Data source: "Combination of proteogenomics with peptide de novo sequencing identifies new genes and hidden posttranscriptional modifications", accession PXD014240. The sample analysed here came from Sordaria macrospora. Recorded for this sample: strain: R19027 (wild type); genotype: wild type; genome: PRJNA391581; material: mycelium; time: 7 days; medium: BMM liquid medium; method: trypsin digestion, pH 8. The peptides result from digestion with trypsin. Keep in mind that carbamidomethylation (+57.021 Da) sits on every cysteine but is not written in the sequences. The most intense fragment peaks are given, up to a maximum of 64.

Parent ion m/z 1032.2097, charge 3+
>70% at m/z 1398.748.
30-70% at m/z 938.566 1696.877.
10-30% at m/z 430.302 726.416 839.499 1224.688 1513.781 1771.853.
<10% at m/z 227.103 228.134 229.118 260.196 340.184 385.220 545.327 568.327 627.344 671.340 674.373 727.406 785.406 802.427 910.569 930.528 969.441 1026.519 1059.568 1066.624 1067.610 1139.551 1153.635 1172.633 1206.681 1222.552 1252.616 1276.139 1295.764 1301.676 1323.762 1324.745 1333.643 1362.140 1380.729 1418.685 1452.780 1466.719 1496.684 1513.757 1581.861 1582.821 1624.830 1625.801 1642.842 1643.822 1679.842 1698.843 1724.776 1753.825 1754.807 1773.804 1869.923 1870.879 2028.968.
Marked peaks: 227.103: internal PE | 228.134: internal VQ | 229.118: internal DI | 260.196: y2 | 340.184: internal PEL | 385.220: b3 | 430.302: y4 | 545.327: y5 | 568.327: b10-H2O++ | 627.344: b5 | 674.373: y6 | 726.416: b6 | 785.406: y7-NH3 | 802.427: y7 | 839.499: b7 | 910.569: a8 | 930.528: y8 | 938.566: b8 | 1026.519: precursor-NH3+++ | 1059.568: y9 | 1066.624: b9 | 1172.633: y10 | 1206.681: b11-H2O | 1224.688: b11 | 1295.764: a12 | 1301.676: y11 | 1323.762: b12 | 1380.729: y12-H2O | 1398.748: y12 | 1452.780: b13 | 1513.781: y13 | 1581.861: b14 | 1624.830: y14-H2O | 1625.801: y14-NH3 | 1642.842: y14 | 1679.842: b15-NH3 | 1696.877: b15 | 1753.825: y15-H2O | 1754.807: y15-NH3 | 1771.853: y15 | 2028.968: y18
Suggested sequence: LRDIEVLVQSAVEEDPELEKQEDGLIK
Probability: 0.99
Elemental formula: C134H224N34O49; Calculated mass: 3093.6081 Da; Error: -0.3 ppm; Protein's organism: Sordaria macrospora; Precursor neutral mass: 3093.607 Da; Residues whose order the peaks leave open: L1-D3, I4-E5, S10-A11, G24-L25, I26-K27